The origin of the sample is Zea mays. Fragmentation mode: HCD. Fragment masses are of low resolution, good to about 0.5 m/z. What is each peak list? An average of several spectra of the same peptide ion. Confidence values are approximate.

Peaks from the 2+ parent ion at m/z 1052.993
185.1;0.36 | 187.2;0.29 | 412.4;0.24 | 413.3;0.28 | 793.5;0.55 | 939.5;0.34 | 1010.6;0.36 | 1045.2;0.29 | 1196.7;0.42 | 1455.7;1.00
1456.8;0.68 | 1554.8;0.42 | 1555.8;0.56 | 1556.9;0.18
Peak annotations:
793.5  y7
1455.7  y12
1456.8  y12 isotope
1554.8  y13
1555.8  b14
1556.9  b14 isotope
ID: HSVNLVMELC[Carbamidomethyl]EGGELFDR 0.60